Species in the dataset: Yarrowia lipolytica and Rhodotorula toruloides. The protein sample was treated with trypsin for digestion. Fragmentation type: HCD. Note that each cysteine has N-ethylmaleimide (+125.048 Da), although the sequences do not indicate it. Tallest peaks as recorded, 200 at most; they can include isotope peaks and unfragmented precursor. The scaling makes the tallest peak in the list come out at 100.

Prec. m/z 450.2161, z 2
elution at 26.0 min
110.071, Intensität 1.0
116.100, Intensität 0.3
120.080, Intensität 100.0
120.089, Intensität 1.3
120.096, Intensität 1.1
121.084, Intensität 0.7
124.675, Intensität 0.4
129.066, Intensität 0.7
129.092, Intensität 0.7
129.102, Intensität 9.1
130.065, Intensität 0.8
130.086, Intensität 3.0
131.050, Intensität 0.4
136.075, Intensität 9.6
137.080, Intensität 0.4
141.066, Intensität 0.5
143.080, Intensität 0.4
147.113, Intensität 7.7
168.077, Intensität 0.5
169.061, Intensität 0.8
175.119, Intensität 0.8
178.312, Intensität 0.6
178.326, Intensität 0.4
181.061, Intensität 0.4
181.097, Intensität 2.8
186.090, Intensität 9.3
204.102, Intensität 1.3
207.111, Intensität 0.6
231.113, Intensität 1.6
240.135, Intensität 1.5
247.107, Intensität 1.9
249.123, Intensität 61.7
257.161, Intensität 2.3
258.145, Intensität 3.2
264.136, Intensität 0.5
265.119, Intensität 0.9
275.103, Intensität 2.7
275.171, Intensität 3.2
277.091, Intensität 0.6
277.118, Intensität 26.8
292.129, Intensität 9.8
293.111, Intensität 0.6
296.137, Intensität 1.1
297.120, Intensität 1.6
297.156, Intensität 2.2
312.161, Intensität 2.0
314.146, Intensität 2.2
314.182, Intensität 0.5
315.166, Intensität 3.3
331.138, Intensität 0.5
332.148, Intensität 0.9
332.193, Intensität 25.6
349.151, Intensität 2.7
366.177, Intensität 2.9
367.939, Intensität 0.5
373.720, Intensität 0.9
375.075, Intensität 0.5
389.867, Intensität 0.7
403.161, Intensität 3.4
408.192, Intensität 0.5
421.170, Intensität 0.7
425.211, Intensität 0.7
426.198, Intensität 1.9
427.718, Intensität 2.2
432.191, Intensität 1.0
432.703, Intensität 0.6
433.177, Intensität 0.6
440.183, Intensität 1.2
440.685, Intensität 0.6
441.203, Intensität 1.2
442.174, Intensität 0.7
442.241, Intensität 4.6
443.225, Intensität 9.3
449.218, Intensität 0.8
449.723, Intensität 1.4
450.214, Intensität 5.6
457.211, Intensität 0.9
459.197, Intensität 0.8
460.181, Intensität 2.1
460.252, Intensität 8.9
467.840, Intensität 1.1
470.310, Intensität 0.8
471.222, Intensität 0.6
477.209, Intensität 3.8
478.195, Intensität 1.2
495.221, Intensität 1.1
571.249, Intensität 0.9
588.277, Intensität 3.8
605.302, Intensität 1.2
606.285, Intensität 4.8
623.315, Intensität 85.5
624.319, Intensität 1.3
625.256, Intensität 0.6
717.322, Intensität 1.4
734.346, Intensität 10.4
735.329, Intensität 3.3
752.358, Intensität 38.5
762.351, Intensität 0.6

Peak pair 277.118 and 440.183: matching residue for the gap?
With a residue mass of 163.063, tyrosine (Y) matches the gap of 163.065.

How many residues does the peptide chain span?
It has 7 residues.

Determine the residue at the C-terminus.
K (lysine).

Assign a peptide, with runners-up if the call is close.
FEYQGQK, probability 99%

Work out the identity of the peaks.
120.080  F immonium
121.084  F immonium isotope
129.102  y1-H2O
130.086  y1-NH3
136.075  Y immonium
137.080  Y immonium isotope
147.113  y1
249.123  a2
257.161  y2-H2O
258.145  y2-NH3
264.136  YQ-CO internal
265.119  EY-CO internal
275.103  EY-H2O internal
275.171  y2
277.118  b2
292.129  YQ internal
293.111  EY internal
312.161  y5^2+
314.146  QGQ internal
314.182  y3-H2O
315.166  y3-NH3
332.193  y3
349.151  YQG internal
403.161  EYQ-H2O internal
421.170  EYQ internal
440.183  b3
442.241  y4-H2O
443.225  y4-NH3
450.214  prec^2+
460.252  y4
477.209  YQGQ internal
478.195  EYQG internal
606.285  y5-NH3
623.315  y5
624.319  y5 isotope
625.256  b5
734.346  y6-H2O
735.329  y6-NH3
752.358  y6

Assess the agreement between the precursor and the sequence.
Theoretical m/z 450.2165; mass error -0.9 ppm.